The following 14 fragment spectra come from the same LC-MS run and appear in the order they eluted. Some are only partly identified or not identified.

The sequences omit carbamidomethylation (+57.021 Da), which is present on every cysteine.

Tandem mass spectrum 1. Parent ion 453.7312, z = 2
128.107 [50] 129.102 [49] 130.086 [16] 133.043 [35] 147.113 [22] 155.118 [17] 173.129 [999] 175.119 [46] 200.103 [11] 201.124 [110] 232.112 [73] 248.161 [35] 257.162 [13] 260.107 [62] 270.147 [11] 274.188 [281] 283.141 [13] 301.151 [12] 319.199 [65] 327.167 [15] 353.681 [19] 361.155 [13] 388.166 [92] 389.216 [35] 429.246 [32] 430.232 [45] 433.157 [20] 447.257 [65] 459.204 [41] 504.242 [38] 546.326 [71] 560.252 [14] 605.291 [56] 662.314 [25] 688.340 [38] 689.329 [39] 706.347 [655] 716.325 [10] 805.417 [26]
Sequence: TVTTDDVR, probability 0.99
Modifications: none; Molecular formula: C36H63N11O16; Calculated mass: 905.4454 Da; Mass error: +2.7 ppm; Backbone bonds with an ion: 6 of 7; Organism: Mycobacterium tuberculosis
Peaks accounted for: 175.119 -> y1, 274.188 -> y2, 389.216 -> y3, 504.242 -> y4, 605.291 -> y5, 201.124 -> b2, 257.162 -> y2-17, 173.129 -> a2, 433.157 -> internal TTDD
Looks chimeric with: TVCVQATK (2+), giving 147.113 -> y1, 248.161 -> y2, 319.199 -> y3, 361.155 -> b3, 447.257 -> y4, 546.326 -> y5

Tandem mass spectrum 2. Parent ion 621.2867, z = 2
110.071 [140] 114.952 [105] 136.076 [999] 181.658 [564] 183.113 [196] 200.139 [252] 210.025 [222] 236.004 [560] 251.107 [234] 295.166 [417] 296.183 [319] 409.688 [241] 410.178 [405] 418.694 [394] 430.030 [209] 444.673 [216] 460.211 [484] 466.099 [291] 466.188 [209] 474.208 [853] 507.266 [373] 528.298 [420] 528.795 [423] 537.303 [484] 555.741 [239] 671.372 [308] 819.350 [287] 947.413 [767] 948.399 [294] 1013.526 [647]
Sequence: SGQHGHGTGQYL, probability 0.90
Modifications: none; Molecular formula: C52H76N18O18; Calculated mass: 1240.5585 Da; Mass error: +0.3 ppm; Backbone bonds with an ion: 4 of 11; Organism: Mycobacterium tuberculosis
Peaks accounted for: 295.166 -> y2, 410.178 -> b4, 819.350 -> b9, 947.413 -> b10, 474.208 -> b10(2+), 555.741 -> b11(2+), 110.071 -> Imm-H, 136.076 -> Imm-Y

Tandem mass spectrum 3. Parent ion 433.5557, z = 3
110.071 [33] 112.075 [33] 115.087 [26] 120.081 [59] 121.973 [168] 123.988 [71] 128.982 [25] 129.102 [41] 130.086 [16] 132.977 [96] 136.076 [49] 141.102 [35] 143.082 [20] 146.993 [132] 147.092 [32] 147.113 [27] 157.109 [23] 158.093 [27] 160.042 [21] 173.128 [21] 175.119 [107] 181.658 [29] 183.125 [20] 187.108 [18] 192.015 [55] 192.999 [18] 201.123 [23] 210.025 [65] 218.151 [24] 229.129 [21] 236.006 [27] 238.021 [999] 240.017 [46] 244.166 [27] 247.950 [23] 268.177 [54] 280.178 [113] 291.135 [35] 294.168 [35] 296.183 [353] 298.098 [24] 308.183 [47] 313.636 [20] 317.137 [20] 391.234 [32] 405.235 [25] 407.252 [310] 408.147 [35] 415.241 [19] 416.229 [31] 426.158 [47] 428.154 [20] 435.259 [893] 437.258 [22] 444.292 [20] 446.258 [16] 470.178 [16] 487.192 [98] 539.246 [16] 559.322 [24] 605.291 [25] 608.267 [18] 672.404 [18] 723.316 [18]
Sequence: HCQLSQVEVAK, probability 0.90
Modifications: only the fixed ones; Molecular formula: C54H91N17O18S; Calculated mass: 1297.6449 Da; Mass error: +0.3 ppm; Backbone bonds with an ion: 7 of 10; Organism: Mycobacterium tuberculosis
Peaks accounted for: 147.113 -> y1, 218.151 -> y2, 446.258 -> y4, 437.258 -> y8(2+), 298.098 -> b2, 426.158 -> b3, 539.246 -> b4, 313.636 -> b5(2+), 129.102 -> y1-18, 130.086 -> y1-17, 201.123 -> y2-17, 408.147 -> b3-18, 608.267 -> b5-18, 110.071 -> Imm-H

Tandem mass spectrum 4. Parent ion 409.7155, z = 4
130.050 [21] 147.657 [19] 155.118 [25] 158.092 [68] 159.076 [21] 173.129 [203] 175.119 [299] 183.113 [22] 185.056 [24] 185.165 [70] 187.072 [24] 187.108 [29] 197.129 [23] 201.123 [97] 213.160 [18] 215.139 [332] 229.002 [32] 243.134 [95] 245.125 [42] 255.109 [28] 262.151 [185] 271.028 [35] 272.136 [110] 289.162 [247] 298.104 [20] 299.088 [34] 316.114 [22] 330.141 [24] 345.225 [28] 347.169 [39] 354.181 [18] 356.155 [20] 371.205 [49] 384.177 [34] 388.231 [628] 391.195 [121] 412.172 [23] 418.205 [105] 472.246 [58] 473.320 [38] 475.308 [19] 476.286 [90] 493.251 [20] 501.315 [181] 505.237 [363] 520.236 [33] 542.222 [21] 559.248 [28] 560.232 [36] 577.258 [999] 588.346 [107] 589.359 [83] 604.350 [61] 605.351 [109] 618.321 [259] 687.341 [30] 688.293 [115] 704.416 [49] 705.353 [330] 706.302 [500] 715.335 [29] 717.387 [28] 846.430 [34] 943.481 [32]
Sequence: TGGHAVAVPEEDKGLR, probability 0.90
Modifications: none; Molecular formula: C69H114N22O24; Calculated mass: 1634.8376 Da; Mass error: -2.9 ppm; Backbone bonds with an ion: 8 of 15; Organism: Mycobacterium tuberculosis
Peaks accounted for: 175.119 -> y1, 345.225 -> y3, 473.320 -> y4, 588.346 -> y5, 717.387 -> y6, 846.430 -> y7, 943.481 -> y8, 472.246 -> y8(2+), 159.076 -> b2, 158.092 -> y1-17

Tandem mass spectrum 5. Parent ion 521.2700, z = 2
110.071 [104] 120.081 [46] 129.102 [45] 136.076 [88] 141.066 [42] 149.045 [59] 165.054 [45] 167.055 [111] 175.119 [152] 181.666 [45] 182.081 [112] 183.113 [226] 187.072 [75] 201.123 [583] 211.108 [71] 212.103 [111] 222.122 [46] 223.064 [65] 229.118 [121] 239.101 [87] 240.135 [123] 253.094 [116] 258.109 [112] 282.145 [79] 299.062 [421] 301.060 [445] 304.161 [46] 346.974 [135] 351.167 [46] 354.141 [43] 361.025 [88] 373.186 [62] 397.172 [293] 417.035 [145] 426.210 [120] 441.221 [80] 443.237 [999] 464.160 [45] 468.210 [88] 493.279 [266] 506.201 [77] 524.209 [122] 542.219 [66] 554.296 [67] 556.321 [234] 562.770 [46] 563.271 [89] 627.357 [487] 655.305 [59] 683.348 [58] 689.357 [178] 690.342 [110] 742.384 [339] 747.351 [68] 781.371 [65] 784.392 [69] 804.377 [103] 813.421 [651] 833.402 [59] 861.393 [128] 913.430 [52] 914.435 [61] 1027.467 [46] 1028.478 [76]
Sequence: EVADALPNGR, probability 0.99
Modifications: none; Molecular formula: C43H72N14O16; Calculated mass: 1040.5251 Da; Mass error: +0.4 ppm; Backbone bonds with an ion: 6 of 9; Organism: Mycobacterium tuberculosis
Peaks accounted for: 175.119 -> y1, 443.237 -> y4, 556.321 -> y5, 627.357 -> y6, 742.384 -> y7, 813.421 -> y8, 229.118 -> b2, 426.210 -> y4-17, 211.108 -> b2-18, 282.145 -> b3-18, 397.172 -> b4-18, 468.210 -> b5-18, 201.123 -> a2, 187.072 -> internal AD, 212.103 -> internal PN, 258.109 -> internal ADA
Looks chimeric with: HDTSTLANDPNETELHER (4+), giving 253.094 -> b2, 304.161 -> y2, 354.141 -> b3, 441.221 -> y3, 542.219 -> b5, 655.305 -> b6, 683.348 -> y5, 784.392 -> y6

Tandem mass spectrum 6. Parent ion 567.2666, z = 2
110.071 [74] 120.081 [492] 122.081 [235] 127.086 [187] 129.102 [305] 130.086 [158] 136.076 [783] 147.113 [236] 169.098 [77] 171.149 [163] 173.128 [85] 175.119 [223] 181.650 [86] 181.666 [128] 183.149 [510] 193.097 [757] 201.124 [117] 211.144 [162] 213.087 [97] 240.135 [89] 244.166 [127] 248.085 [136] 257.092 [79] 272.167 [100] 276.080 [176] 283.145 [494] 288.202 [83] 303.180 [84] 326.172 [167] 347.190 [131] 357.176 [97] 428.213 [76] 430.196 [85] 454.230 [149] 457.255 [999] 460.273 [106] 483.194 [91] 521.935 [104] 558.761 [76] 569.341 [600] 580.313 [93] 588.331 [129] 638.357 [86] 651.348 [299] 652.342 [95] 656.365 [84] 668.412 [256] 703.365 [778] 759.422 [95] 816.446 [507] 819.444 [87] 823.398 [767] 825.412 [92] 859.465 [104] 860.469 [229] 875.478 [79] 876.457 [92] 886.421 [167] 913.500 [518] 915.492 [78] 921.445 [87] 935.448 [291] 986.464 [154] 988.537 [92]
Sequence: FYGDAELYR, probability 0.99
Modifications: none; Molecular formula: C53H72N12O16; Calculated mass: 1132.5189 Da; Mass error: -0.2 ppm; Backbone bonds with an ion: 5 of 8; Organism: Mycobacterium tuberculosis
Peaks accounted for: 175.119 -> y1, 580.313 -> y4, 651.348 -> y5, 326.172 -> y5(2+), 823.398 -> y7, 986.464 -> y8, 483.194 -> b4, 283.145 -> a2, 558.761 -> p-17(2+), 120.081 -> Imm-F, 136.076 -> Imm-Y

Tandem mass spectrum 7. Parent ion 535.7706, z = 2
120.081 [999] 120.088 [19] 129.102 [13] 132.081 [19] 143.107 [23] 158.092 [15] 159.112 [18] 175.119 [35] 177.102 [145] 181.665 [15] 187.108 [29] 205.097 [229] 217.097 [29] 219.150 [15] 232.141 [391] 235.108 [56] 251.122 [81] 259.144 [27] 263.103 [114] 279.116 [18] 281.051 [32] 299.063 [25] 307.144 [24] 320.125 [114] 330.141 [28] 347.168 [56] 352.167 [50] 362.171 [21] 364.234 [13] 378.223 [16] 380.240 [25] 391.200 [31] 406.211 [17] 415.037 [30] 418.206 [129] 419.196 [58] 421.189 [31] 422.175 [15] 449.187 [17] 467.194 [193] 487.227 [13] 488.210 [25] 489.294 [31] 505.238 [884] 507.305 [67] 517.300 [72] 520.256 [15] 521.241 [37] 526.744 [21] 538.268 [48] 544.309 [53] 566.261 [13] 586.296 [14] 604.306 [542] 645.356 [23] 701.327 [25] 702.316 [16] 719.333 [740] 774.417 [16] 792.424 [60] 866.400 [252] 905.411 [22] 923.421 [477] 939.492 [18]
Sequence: MFFTPATGAK, probability 0.90
Modifications: none; Molecular formula: C50H75N11O13S; Calculated mass: 1069.5267 Da; Mass error: -0.0 ppm; Backbone bonds with an ion: 4 of 9; Organism: Mycobacterium tuberculosis
Peaks accounted for: 544.309 -> y6, 645.356 -> y7, 792.424 -> y8, 939.492 -> y9, 279.116 -> b2, 129.102 -> y1-18, 774.417 -> y8-18, 251.122 -> a2, 120.081 -> Imm-F
Looks chimeric with: FGFDVSADGR (2+), giving 175.119 -> y1, 205.097 -> b2, 232.141 -> y2, 347.168 -> y3, 352.167 -> b3, 418.206 -> y4, 467.194 -> b4, 505.238 -> y5, 566.261 -> b5, 604.306 -> y6, 719.333 -> y7, 866.400 -> y8, 923.421 -> y9

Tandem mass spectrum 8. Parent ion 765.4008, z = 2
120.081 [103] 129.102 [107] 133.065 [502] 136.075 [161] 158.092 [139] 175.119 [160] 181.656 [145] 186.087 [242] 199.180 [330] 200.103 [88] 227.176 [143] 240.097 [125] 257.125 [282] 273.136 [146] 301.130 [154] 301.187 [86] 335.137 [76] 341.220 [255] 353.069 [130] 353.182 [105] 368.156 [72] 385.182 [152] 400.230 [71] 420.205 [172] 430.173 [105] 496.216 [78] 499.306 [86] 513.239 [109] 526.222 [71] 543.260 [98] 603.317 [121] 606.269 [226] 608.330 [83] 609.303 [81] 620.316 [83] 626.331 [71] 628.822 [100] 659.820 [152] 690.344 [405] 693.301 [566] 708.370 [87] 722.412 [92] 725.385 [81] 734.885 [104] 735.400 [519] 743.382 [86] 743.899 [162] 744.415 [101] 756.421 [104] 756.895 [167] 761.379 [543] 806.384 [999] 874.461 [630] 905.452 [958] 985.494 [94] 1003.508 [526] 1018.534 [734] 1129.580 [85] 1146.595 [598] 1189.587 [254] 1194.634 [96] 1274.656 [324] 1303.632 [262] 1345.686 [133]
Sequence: LINWELASSQSGPK, probability 0.99
Modifications: none; Molecular formula: C68H108N18O22; Calculated mass: 1528.7886 Da; Mass error: -1.0 ppm; Backbone bonds with an ion: 8 of 13; Organism: Mycobacterium tuberculosis
Peaks accounted for: 301.187 -> y3, 603.317 -> y6, 690.344 -> y7, 761.379 -> y8, 874.461 -> y9, 1003.508 -> y10, 1189.587 -> y11, 1303.632 -> y12, 227.176 -> b2, 341.220 -> b3, 129.102 -> y1-18, 985.494 -> y10-18, 199.180 -> a2, 756.895 -> p-17(2+), 430.173 -> internal NWE, 543.260 -> internal INWE
Looks chimeric with: NAAQQLVLSADNMR (2+), giving 175.119 -> y1, 186.087 -> b2, 257.125 -> b3, 385.182 -> b4, 420.205 -> y3, 513.239 -> b5, 606.269 -> y5, 626.331 -> b6, 693.301 -> y6, 806.384 -> y7, 905.452 -> y8, 1018.534 -> y9, 1146.595 -> y10, 1274.656 -> y11, 1345.686 -> y12

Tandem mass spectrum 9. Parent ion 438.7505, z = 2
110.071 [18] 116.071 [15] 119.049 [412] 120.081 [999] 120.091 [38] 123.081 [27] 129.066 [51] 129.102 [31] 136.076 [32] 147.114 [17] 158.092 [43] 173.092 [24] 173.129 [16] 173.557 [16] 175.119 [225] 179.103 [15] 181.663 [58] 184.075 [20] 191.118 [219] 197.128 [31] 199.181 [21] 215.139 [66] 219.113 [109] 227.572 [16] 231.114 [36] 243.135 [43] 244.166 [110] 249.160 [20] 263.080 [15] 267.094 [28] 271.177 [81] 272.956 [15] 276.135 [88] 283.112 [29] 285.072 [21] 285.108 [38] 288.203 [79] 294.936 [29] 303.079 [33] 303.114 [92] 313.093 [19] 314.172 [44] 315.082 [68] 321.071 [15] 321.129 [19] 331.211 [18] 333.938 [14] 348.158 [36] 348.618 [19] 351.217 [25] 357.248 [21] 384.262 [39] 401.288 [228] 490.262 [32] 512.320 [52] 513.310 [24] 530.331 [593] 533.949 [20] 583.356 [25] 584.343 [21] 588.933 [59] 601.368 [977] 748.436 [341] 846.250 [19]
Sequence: GAFAELLR, probability 0.99
Modifications: none; Molecular formula: C40H65N11O11; Calculated mass: 875.4865 Da; Mass error: -0.1 ppm; Backbone bonds with an ion: 6 of 7; Organism: Mycobacterium tuberculosis
Peaks accounted for: 175.119 -> y1, 288.203 -> y2, 401.288 -> y3, 530.331 -> y4, 601.368 -> y5, 748.436 -> y6, 129.066 -> b2, 276.135 -> b3, 158.092 -> y1-17, 271.177 -> y2-17, 384.262 -> y3-17, 512.320 -> y4-18, 583.356 -> y5-18, 584.343 -> y5-17, 191.118 -> internal AF-28, 215.139 -> internal EL-28, 219.113 -> internal AF, 243.135 -> internal EL, 314.172 -> internal AEL, 348.158 -> internal FAE, 120.081 -> Imm-F

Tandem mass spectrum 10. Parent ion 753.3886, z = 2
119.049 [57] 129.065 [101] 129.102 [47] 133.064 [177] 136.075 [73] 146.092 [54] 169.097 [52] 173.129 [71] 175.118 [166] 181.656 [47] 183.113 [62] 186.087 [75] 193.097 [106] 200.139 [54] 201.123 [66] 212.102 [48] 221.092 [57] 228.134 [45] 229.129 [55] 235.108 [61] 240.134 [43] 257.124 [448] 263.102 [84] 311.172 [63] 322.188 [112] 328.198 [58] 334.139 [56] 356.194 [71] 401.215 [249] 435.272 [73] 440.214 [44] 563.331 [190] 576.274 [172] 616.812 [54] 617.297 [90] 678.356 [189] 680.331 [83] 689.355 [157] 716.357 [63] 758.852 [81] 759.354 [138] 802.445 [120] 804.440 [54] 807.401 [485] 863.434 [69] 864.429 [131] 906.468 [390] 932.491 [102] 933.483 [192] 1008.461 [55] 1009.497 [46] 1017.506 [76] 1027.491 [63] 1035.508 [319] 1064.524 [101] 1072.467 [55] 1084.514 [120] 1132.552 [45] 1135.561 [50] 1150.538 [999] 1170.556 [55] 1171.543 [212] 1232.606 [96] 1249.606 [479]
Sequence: EFPSLGAAAYPVQR, probability 0.60; else RGWLQHGPGPSSAR, probability 0.05; else another sequence or form, probability 0.35
Peaks accounted for under the best match: 175.118 -> y1, 804.440 -> y7, 932.491 -> y9, 136.075 -> Imm-Y
Looks chimeric with: SGEPAMMLIGGDATR (2+), giving 576.274 -> y6, 689.355 -> y7, 802.445 -> y8, 933.483 -> y9, 1064.524 -> y10, 1135.561 -> y11, 1232.606 -> y12

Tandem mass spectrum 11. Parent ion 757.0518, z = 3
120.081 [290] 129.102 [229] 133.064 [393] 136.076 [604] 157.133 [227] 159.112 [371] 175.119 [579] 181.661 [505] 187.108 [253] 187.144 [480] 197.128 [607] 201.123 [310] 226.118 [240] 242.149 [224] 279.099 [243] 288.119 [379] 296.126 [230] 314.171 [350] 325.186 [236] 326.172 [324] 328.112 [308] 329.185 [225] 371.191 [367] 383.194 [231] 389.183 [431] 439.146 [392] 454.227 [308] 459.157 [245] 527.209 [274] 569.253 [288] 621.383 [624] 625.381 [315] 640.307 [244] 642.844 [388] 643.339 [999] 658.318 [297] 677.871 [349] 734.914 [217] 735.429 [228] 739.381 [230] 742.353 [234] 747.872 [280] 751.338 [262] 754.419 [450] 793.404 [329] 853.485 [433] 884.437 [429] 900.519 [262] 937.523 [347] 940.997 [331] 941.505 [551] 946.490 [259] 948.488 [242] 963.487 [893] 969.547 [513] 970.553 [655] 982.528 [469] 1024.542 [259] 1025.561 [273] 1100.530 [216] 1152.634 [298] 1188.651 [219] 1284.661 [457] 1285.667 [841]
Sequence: LTEPDDMLTTGIEVEARPPGK, probability 0.90
Modifications: none; Molecular formula: C97H161N25O35S; Calculated mass: 2268.1308 Da; Mass error: +1.2 ppm; Backbone bonds with an ion: 7 of 20; Organism: Mycobacterium tuberculosis
Peaks accounted for: 625.381 -> y6, 754.419 -> y7, 853.485 -> y8, 982.528 -> y9, 1152.634 -> y11, 677.871 -> y13(2+), 963.487 -> y18(2+), 129.102 -> y1-18, 187.108 -> y2-17, 197.128 -> b2-18, 326.172 -> b3-18, 187.144 -> a2, 328.112 -> internal PDD

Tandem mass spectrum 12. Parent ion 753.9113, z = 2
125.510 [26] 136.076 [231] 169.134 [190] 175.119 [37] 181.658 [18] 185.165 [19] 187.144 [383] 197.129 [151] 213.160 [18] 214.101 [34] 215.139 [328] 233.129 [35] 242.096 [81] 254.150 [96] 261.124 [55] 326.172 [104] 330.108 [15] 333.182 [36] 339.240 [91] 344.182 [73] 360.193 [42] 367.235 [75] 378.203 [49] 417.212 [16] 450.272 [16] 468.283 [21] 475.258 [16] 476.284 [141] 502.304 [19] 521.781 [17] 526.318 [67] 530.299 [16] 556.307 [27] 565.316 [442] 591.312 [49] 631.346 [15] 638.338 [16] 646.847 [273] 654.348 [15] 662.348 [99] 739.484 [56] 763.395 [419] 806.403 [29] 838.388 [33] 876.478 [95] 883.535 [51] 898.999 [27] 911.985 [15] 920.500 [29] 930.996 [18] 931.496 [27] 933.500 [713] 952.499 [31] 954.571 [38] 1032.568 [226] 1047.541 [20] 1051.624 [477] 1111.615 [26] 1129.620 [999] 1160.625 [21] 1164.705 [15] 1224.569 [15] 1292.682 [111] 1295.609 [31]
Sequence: TLYPVGITADSLTR, probability 0.99
Modifications: none; Molecular formula: C67H111N17O22; Calculated mass: 1505.8090 Da; Mass error: -0.6 ppm; Backbone bonds with an ion: 10 of 13; Organism: Mycobacterium tuberculosis
Peaks accounted for: 175.119 -> y1, 476.284 -> y4, 591.312 -> y5, 662.348 -> y6, 763.395 -> y7, 876.478 -> y8, 933.500 -> y9, 1032.568 -> y10, 1129.620 -> y11, 565.316 -> y11(2+), 1292.682 -> y12, 646.847 -> y12(2+), 215.139 -> b2, 378.203 -> b3, 475.258 -> b4, 631.346 -> b6, 1111.615 -> y11-18, 638.338 -> y12-17(2+), 197.129 -> b2-18, 360.193 -> b3-18, 187.144 -> a2, 233.129 -> internal YP-28, 254.150 -> internal PVG, 261.124 -> internal YP, 367.235 -> internal PVGI, 417.212 -> internal YPVG, 468.283 -> internal PVGIT, 136.076 -> Imm-Y
Looks chimeric with: LTELPAGSPVAVVVR (2+), giving 344.182 -> b3, 739.484 -> y7, 883.535 -> y9, 954.571 -> y10, 1051.624 -> y11, 1164.705 -> y12

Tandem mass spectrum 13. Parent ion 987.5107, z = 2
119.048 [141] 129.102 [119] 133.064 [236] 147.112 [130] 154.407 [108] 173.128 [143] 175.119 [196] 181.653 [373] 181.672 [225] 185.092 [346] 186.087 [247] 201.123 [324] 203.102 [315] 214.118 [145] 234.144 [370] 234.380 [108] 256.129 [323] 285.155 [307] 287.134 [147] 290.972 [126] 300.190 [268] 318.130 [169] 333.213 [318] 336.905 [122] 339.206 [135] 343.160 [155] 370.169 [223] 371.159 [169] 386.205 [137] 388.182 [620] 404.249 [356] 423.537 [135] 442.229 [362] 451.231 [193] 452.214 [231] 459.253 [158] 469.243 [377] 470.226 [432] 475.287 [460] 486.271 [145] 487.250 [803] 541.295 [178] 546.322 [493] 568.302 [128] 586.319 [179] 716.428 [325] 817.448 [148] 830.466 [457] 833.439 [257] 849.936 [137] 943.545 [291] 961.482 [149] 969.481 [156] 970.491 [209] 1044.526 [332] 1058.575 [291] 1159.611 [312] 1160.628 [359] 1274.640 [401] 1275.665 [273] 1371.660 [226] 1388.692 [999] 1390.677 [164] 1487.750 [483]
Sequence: TTANVVNDTDINGLAAAVSK, probability 0.99
Modifications: none; Molecular formula: C82H140N24O32; Calculated mass: 1973.0065 Da; Mass error: +0.2 ppm; Backbone bonds with an ion: 16 of 19; Organism: Mycobacterium tuberculosis
Peaks accounted for: 147.112 -> y1, 234.144 -> y2, 333.213 -> y3, 404.249 -> y4, 475.287 -> y5, 546.322 -> y6, 716.428 -> y8, 830.466 -> y9, 943.545 -> y10, 1058.575 -> y11, 1159.611 -> y12, 1274.640 -> y13, 1388.692 -> y14, 1487.750 -> y15, 203.102 -> b2, 388.182 -> b4, 487.250 -> b5, 586.319 -> b6, 129.102 -> y1-18, 1371.660 -> y14-17, 185.092 -> b2-18, 256.129 -> b3-18, 370.169 -> b4-18, 371.159 -> b4-17, 469.243 -> b5-18, 470.226 -> b5-17, 568.302 -> b6-18, 459.253 -> a5, 186.087 -> internal AN, 214.118 -> internal NV, 285.155 -> internal ANV, 287.134 -> internal TAN, 343.160 -> internal DIN, 386.205 -> internal TANV

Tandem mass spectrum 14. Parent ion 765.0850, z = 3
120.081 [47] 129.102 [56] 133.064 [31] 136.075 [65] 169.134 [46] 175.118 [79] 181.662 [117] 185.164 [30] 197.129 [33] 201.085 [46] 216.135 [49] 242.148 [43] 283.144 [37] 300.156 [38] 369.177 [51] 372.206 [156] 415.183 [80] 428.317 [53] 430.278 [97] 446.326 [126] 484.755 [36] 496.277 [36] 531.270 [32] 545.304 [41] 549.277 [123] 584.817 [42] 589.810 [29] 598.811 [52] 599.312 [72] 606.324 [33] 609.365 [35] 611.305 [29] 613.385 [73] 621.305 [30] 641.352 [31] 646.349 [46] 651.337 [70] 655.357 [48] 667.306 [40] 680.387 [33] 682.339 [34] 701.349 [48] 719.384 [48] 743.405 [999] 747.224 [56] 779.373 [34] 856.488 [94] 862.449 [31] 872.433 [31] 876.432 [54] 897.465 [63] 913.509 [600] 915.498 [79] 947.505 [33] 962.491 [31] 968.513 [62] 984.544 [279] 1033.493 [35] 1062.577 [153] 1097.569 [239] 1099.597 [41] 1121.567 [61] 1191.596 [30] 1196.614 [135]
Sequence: SKAPTTDPVAEVLAGLPTDAAIR, probability 0.99
Modifications: none; Molecular formula: C100H169N27O34; Calculated mass: 2292.2325 Da; Mass error: +0.3 ppm; Backbone bonds with an ion: 14 of 22; Organism: Mycobacterium tuberculosis
Peaks accounted for: 175.118 -> y1, 430.278 -> y4, 545.304 -> y5, 646.349 -> y6, 743.405 -> y7, 372.206 -> y7(2+), 856.488 -> y8, 913.509 -> y9, 984.544 -> y10, 216.135 -> b2, 701.349 -> b7, 897.465 -> b9, 968.513 -> b10, 484.755 -> b10(2+), 549.277 -> b11(2+), 1196.614 -> b12, 598.811 -> b12(2+), 655.357 -> b13(2+), 719.384 -> b15(2+), 589.810 -> b12-18(2+), 169.134 -> internal PV-28, 197.129 -> internal PV, 201.085 -> internal AE, 242.148 -> internal LAG, 300.156 -> internal PTT, 415.183 -> internal PTTD, 496.277 -> internal PVAEV, 609.365 -> internal PVAEVL, 611.305 -> internal PTTDPV, 599.312 -> b12(2+) iso1

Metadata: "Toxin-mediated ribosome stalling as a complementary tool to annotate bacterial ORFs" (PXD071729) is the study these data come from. Sample from Mycobacterium tuberculosis H37Rv. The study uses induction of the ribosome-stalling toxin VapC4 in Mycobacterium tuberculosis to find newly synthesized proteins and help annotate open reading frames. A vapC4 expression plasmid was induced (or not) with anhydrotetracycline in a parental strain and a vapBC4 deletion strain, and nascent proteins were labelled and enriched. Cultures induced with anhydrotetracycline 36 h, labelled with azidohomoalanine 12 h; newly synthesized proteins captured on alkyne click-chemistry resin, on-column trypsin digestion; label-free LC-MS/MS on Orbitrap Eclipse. Peptides were generated by digestion with trypsin. Instrument of acquisition: Orbitrap Eclipse.